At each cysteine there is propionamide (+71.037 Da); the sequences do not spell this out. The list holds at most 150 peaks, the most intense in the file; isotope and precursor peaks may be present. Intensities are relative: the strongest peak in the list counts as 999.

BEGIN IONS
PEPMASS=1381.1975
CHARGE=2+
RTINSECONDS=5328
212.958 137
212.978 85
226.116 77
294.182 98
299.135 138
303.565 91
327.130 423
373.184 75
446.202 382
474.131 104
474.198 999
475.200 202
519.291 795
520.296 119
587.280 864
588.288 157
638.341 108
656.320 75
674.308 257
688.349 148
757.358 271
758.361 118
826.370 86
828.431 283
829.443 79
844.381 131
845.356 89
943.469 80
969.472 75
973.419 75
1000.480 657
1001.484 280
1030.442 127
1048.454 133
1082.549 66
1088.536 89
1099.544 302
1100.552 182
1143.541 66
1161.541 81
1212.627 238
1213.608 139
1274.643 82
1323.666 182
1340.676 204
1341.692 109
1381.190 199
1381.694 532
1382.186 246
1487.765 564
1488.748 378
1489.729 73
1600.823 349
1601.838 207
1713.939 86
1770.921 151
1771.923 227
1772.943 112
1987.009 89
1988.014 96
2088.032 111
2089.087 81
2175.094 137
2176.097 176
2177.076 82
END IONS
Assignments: 294.182 [y2 +FK]; 519.291 [y4 +PQ]; 828.431 [y7 +ATH]; 943.469 [y8 +D]; 1000.480 [y9 +G]; 1099.544 [y10 +V]; 1212.627 [y11 +L]; 1340.676 [y12 +Q]; 1487.765 [y13 +F]; 1600.823 [y14 +I]; 1713.939 [y15 +L]; 1770.921 [y16 +G]; 1987.009 [y18 +SE]; 2175.094 [y20 +ST]; 327.130 [b4]; 474.198 [b5 +F]; 587.280 [b6 +L]; 674.308 [b7 +S]; 1048.454 [b11]; 1161.541 [b12 +L]; 1274.643 [b13 +I]; 1323.666 [y12-NH3]; 757.358 [b8-H2O]; 844.381 [b9-H2O]; 845.356 [b9-NH3]; 973.419 [b10-H2O]; 1030.442 [b11-H2O]; 1143.541 [b12-H2O]; 2088.032 [b21-H2O]; 299.135 [a4]; 446.202 [a5]; 1381.190 [precursor++]; 226.116 [int. PQ]; 373.184 [int. PQF]; 475.200 [b5 isotope]; 520.296 [y4 isotope]; 588.288 [b6 isotope]; 758.361 [b8-H2O isotope]; 1001.484 [y9 isotope]; 1100.552 [y10 isotope]; 1381.694 [precursor++ isotope]; 1382.186 [precursor++ 2nd isotope]; 1601.838 [y14 isotope]; 1771.923 [y16 isotope]; 1988.014 [y18 isotope]; 2176.097 [y20 isotope]
Best candidate: [Gln->pyro-Glu]-QSGAFLSTSEGLIFQLVGDATHPQFK
Conf.: 0.99
PTMs: cyclisation to pyroglutamate on the N-terminus; Calculated monoisotopic mass: 2760.3759 Da; Precursor error: +1.6 ppm; Bond coverage: 17 of 25; Order not fixed by the main ion series: Q1-A4, S9-E10, A20-H22, P23-Q24, F25-K26

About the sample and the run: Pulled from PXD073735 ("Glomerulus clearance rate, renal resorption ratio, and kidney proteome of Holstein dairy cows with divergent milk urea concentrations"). Organism of origin: Bos taurus. The sample: strain: German Holstein; material: kidney cortex and medulla; medium: total mixed ration, 15% crude protein. Protein digestion was performed with trypsin. MS instrument: Q Exactive HF.